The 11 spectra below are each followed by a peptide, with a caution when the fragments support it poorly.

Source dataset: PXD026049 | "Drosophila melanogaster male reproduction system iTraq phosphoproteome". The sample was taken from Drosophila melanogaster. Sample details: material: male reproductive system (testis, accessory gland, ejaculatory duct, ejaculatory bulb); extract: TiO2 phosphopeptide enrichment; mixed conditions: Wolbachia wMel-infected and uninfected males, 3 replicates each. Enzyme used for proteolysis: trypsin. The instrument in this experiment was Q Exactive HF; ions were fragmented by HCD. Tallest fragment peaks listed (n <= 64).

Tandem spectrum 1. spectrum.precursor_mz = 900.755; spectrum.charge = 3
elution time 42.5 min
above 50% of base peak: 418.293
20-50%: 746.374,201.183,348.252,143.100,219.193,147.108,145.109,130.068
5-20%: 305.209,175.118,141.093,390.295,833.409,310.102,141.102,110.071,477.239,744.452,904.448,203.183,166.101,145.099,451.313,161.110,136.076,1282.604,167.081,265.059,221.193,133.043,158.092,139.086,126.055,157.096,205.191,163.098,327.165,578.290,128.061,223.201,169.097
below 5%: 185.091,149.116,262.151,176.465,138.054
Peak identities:
- 175.118: y1 +R
- 262.151: y2 +S
- 477.239: y4 +SQ
- 578.290: y5 +T
- 746.374: y7 +PA
- 833.409: y8 +S
- 904.448: y9 +A
- 418.293: b1 +[iTRAQ8plex]-I
- 744.452: b5
- 158.092: y1-17
- 1282.604: y13-98
- 390.295: a1
- 327.165: int. PATG
- 133.043: Imm-C(cam)
- 305.209: tag ion
Suggested sequence: [iTRAQ8plex]-IPATGLESC[Carbamidomethyl]SPS[Phospho]PDASPATSQSR (0.40); [iTRAQ8plex]-IPATGLESC[Carbamidomethyl]S[Phospho]PSPDASPATSQSR (0.30); [iTRAQ8plex]-IPATGLES[Phospho]C[Carbamidomethyl]SPSPDASPATSQSR (0.15)

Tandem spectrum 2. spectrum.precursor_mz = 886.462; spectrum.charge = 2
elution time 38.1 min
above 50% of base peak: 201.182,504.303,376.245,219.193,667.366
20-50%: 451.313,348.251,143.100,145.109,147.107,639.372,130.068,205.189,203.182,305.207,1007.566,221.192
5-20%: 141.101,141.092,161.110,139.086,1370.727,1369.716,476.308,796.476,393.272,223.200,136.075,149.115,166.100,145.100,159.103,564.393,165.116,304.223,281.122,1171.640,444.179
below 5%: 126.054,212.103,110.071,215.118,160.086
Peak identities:
- 451.313: y1 +K[iTRAQ8plex]
- 564.393: y2 +L
- 376.245: b1 +[iTRAQ8plex]-A
- 504.303: b2 +Q
- 667.366: b3 +Y
- 796.476: y4-98
- 1007.566: y6-98
- 348.251: a1
- 476.308: a2
- 639.372: a3
- 136.075: Imm-Y
- 305.207: tag ion
Suggested sequence: [iTRAQ8plex]-AQYPNS[Phospho]YLK[iTRAQ8plex] (0.99)

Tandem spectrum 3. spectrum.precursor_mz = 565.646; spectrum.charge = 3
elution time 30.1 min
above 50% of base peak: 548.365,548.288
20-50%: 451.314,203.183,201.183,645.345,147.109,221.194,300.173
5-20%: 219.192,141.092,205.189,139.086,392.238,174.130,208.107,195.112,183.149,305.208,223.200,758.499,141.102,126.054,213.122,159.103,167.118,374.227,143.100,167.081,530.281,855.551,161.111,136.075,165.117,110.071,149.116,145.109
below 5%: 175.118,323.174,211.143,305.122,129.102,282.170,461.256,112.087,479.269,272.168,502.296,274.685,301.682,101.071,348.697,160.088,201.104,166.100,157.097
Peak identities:
- 451.314: y1 +K[iTRAQ8plex]
- 548.365: y2 +P
- 274.685: y2(2+)
- 758.499: y4 +PL
- 855.551: y5 +P
- 392.238: b1 +[iTRAQ8plex]-S
- 479.269: b2 +S
- 461.256: b2-18
- 548.288: b3-98
- 645.345: b4-98
- 502.296: int. PPPPL
- 305.208: tag ion
Suggested sequence: [iTRAQ8plex]-SSS[Phospho]PPPPLPK[iTRAQ8plex] (0.98)

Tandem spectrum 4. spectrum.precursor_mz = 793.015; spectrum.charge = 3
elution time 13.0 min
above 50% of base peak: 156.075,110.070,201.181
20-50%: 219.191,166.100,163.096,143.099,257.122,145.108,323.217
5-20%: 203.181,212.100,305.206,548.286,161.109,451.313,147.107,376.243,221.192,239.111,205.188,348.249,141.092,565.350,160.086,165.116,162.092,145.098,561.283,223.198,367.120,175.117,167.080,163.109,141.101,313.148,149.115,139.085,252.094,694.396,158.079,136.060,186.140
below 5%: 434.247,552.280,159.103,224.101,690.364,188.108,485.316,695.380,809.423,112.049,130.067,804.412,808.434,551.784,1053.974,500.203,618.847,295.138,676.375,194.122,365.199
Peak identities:
- 156.075: y1 +H
- 257.122: y2 +T
- 500.203: y4 +NE
- 376.243: b1 +[iTRAQ8plex]-A
- 548.286: b3 +GD
- 690.364: b5 +AA
- 804.412: b6 +N
- 618.847: b7(2+) +K[iTRAQ8plex]
- 676.375: b8(2+) +D
- 239.111: y2-18
- 348.249: a1
- 110.070: Imm-H
Suggested sequence: [iTRAQ8plex]-AGDAANK[iTRAQ8plex]DEDS[Phospho]DNETH (0.90)

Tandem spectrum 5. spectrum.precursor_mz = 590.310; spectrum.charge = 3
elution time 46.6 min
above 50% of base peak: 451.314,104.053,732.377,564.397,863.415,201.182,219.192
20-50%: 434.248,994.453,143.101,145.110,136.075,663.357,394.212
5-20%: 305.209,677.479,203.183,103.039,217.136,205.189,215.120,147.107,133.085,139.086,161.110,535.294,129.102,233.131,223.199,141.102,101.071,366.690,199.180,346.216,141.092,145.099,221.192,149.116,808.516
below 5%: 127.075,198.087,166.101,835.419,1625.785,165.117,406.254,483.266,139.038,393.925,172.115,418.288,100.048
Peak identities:
- 451.314: y1 +K[iTRAQ8plex]
- 564.397: y2 +L
- 677.479: y3 +I
- 808.516: y4 +M
- 434.248: b1 +[iTRAQ8plex]-E
- 535.294: b2 +T
- 663.357: b3 +Q
- 732.377: b4-98
- 863.415: b5-98
- 994.453: b6-98
- 406.254: a1
- 101.071: Imm-Q
- 104.053: Imm-M
- 305.209: tag ion
Suggested sequence: [iTRAQ8plex]-ETQS[Phospho]MMILK[iTRAQ8plex] (0.99)

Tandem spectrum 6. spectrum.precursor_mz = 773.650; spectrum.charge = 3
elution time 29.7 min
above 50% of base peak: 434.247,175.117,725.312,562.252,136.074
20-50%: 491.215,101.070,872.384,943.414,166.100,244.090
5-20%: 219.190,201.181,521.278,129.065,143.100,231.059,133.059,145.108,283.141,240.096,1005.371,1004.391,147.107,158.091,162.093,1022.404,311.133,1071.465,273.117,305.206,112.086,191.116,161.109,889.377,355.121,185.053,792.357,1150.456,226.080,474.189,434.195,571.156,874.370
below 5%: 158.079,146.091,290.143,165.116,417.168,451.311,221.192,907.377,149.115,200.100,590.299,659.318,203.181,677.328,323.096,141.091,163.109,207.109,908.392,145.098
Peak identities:
- 175.117: y1 +R
- 290.143: y2 +D
- 434.195: y4 +GS
- 491.215: y5 +G
- 562.252: y6 +A
- 725.312: y7 +Y
- 872.384: y8 +F
- 943.414: y9 +A
- 1071.465: y10 +Q
- 434.247: b1 +[iTRAQ8plex]-E
- 521.278: b2 +S
- 1005.371: b6
- 158.091: y1-17
- 273.117: y2-17
- 417.168: y4-17
- 474.189: y5-17
- 590.299: b3-98
- 677.328: b4-98
- 792.357: b5-98
- 907.377: b6-98
- 1022.404: b7-98
- 1150.456: b8-98
- 129.065: int. AG
- 200.100: int. QA
- 231.059: int. DD
- 244.090: int. DQ
- 283.141: int. FY-28
- 311.133: int. FY
- 101.070: Imm-Q
- 112.086: Imm-R-17
- 136.074: Imm-Y
Suggested sequence: [iTRAQ8plex]-ESS[Phospho]SDDDQQAFYAGGSDR (0.50); [iTRAQ8plex]-ESSS[Phospho]DDDQQAFYAGGSDR (0.45)

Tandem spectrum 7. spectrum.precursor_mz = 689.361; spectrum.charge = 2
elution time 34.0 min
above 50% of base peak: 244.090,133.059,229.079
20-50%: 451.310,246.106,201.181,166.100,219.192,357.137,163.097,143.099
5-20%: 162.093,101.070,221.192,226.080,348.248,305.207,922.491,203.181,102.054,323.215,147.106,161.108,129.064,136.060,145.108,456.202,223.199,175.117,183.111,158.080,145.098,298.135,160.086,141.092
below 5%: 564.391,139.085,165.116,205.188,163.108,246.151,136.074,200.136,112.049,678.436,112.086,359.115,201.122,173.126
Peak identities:
- 451.310: y1 +K[iTRAQ8plex]
- 564.391: y2 +L
- 678.436: y3 +N
- 922.491: y5 +DE
- 229.079: b2 +[Acetyl]-AD
- 357.137: b3 +Q
- 456.202: b4 +V
- 101.070: Imm-Q
- 102.054: Imm-E
- 305.207: tag ion
Suggested sequence: [Acetyl]-ADQVDENLK[iTRAQ8plex] (0.99)

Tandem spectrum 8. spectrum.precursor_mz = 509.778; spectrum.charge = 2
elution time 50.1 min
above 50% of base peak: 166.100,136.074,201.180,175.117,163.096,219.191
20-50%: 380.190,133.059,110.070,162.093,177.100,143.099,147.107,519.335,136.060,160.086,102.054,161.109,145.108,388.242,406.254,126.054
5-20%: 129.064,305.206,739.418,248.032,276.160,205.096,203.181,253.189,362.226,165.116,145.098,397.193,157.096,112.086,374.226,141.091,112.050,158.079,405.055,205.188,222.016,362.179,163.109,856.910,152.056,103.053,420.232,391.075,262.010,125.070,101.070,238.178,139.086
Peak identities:
- 133.059: y2 +GG
- 406.254: b1 +[iTRAQ8plex]-T
- 519.335: b2 +L
- 739.418: b4 +YG
- 136.074: Imm-Y
Suggested sequence: [iTRAQ8plex]-TLYGFGG (0.95)

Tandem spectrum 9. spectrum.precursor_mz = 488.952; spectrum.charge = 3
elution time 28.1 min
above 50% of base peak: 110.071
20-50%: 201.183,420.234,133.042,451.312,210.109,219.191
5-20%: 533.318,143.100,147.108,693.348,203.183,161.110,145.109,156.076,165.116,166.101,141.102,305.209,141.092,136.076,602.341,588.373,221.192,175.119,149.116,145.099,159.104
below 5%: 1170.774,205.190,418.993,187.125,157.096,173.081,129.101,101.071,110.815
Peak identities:
- 451.312: y1 +K[iTRAQ8plex]
- 588.373: y2 +H
- 420.234: b1 +[iTRAQ8plex]-D
- 533.318: b2 +I
- 693.348: b3 +C[Carbamidomethyl]
- 110.071: Imm-H
- 133.042: Imm-C(cam)
- 305.209: tag ion
Suggested sequence: [iTRAQ8plex]-DIC[Carbamidomethyl]LAHK[iTRAQ8plex] (0.95)

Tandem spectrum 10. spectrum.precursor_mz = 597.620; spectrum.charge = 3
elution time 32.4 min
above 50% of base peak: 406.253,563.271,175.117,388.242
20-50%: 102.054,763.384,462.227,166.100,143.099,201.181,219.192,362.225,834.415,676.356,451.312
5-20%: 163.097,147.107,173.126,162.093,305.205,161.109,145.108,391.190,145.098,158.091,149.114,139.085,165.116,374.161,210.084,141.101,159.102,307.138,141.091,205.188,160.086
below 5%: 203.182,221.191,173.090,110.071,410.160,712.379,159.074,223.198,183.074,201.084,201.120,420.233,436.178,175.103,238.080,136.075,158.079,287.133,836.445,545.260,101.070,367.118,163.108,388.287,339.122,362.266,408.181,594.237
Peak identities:
- 175.117: y1 +R
- 391.190: y3 +SE
- 462.227: y4 +A
- 563.271: y5 +T
- 676.356: y6 +L
- 763.384: y7 +S
- 834.415: y8 +A
- 406.253: b1 +[iTRAQ8plex]-T
- 158.091: y1-17
- 287.133: y2-17
- 374.161: y3-17
- 545.260: y5-18
- 159.074: int. GT
- 173.090: int. TA
- 173.126: int. SL-28
- 183.074: int. EA-18
- 201.084: int. EA
- 201.120: int. SL
- 102.054: Imm-E
Suggested sequence: [iTRAQ8plex]-TPS[Phospho]GTEASLTASER (0.50); [iTRAQ8plex]-TPSGT[Phospho]EASLTASER (0.40)

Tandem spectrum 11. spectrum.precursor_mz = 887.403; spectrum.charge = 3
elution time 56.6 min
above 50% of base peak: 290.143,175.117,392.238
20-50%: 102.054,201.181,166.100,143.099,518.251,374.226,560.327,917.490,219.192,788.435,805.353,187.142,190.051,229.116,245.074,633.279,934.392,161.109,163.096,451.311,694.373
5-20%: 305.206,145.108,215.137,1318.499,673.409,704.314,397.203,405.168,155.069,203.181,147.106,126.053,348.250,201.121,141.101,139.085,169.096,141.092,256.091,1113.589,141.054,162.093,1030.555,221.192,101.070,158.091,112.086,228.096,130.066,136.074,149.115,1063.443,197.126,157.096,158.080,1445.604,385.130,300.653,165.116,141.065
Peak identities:
- 175.117: y1 +R
- 290.143: y2 +D
- 405.168: y3 +D
- 518.251: y4 +L
- 633.279: y5 +D
- 704.314: y6 +A
- 805.353: y7 +T
- 934.392: y8 +E
- 1063.443: y9 +E
- 392.238: b1 +[iTRAQ8plex]-S
- 560.327: b3 +PA
- 673.409: b4 +I
- 788.435: b5 +D
- 1030.555: b7 +EL
- 158.091: y1-17
- 1113.589: b8-98
- 141.101: int. PA-28
- 169.096: int. PA
- 201.121: int. ID-28
- 229.116: int. ID
- 245.074: int. DE
- 397.203: int. PAID
- 102.054: Imm-E
- 112.086: Imm-R-17
- 305.206: tag ion
Suggested sequence: [iTRAQ8plex]-SPAIDELT[Phospho]LDSAEETADLDDR (0.45); [iTRAQ8plex]-SPAIDELTLDS[Phospho]AEETADLDDR (0.45)